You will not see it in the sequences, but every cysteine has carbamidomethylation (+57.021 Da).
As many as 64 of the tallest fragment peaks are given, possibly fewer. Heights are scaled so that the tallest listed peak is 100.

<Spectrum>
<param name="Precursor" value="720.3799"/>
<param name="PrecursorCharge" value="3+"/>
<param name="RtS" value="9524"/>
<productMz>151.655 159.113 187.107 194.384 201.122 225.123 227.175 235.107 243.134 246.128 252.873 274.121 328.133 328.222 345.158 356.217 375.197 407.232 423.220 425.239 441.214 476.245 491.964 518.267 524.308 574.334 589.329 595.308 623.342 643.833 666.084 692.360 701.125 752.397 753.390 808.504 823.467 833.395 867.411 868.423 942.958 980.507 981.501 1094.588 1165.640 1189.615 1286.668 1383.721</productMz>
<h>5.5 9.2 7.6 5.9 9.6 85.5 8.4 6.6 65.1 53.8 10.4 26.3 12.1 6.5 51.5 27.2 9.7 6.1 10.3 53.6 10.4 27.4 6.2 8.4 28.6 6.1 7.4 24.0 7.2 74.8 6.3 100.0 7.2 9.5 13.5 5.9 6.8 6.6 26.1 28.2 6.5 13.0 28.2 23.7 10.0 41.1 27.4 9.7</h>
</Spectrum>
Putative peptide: (ac)-SLLSVFSPPPGPDTVTVFEK (fairly high)
Modifications: acetylation on the N-terminus; Calculated monoisotopic mass: 2158.1198 Da; Error: -0.9 ppm; Share of listed intensity explained: 59%; Bond coverage: 9 of 19; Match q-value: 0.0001; Source protein: Aladin seven-bladed propeller domain-containing protein (NEMVEDRAFT_v1g183365, A7RYA9); Position in protein: 2-21; Protein's organism: Nematostella vectensis; Measured neutral mass: 2158.118 Da; Order taken from the database: S1-L2, S4-S7, P10-G11, P12-D13, T14-V15, T16-V17, F18-K20
Peaks accounted for: 159.11 (internal SV-CO); 187.11 (internal SV); 201.12 (internal LS); 225.12 (b2-H2O); 227.18 (internal LL); 235.11 (internal FS); 243.13 (b2); 328.22 (a3); 356.22 (b3); 423.22 (y3); 425.24 (b4-H2O); 518.27 (y9(2+)); 524.31 (b5-H2O); 595.31 (y11(2+)); 623.34 (y5); 643.83 (y12(2+)); 692.36 (y13(2+)); 823.47 (y7); 1189.62 (y11); 1286.67 (y12); 1383.72 (y13)
Further peaks fit a co-eluting peptide: CLALLDYLTNNK, charge 2, m/z 719.37; its peaks: 274.12 (b2); 345.16 (b3); 375.20 (y3); 476.25 (y4); 589.33 (y5); 752.40 (y6); 980.51 (y8)

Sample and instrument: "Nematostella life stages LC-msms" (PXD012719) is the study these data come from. The sample originates from Nematostella vectensis. Protein digestion was performed with trypsin. Which instrument and fragmentation? Q Exactive and HCD.